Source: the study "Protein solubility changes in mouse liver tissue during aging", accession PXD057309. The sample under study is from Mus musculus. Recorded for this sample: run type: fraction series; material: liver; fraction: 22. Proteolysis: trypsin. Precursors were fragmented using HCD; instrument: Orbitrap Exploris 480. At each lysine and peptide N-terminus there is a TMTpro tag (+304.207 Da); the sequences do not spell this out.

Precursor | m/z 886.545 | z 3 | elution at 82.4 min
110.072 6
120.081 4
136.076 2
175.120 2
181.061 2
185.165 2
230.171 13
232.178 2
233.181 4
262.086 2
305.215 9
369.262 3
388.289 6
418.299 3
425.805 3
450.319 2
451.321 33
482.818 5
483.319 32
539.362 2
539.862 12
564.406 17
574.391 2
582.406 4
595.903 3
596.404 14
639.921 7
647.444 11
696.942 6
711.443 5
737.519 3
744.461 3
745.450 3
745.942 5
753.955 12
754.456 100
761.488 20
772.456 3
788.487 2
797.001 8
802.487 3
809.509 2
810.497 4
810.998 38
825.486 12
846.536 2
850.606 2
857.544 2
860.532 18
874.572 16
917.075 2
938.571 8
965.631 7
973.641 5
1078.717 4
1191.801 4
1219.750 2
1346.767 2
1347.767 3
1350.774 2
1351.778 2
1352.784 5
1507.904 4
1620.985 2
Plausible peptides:
  KLDILSNDLVINM(ox)LK	confident, 99%
Mods: oxidation on M13; Formula: C101[13C]21H212N22[15N]6O33S; Intensity explained: 77%; Cleavages seen: 14 of 14; Precursor neutral mass: 2656.613 Da; Order not fixed by the main ion series: none
Explained peaks: 262.086 is internal NM(ox), 305.215 is whole tag, 369.262 is b1++, 425.805 is b2++, 451.321 is y1, 483.319 is b3++, 539.862 is b4++, 564.406 is y2, 596.404 is b5++, 639.921 is b6++, 647.444 is y3-CH4SO, 696.942 is b7++, 711.443 is y3, 737.519 is b1, 745.450 is b8-H2O++, 745.942 is b8-NH3++, 754.456 is b8++, 761.488 is y4-CH4SO, 802.487 is b9-NH3++, 810.998 is b9++, 825.486 is y4, 850.606 is b2, 860.532 is b10++, 874.572 is y5-CH4SO, 917.075 is b11++, 938.571 is y5, 965.631 is b3, 973.641 is y6-CH4SO, 1078.717 is b4, 1191.801 is b5, 1507.904 is b8, 1620.985 is b9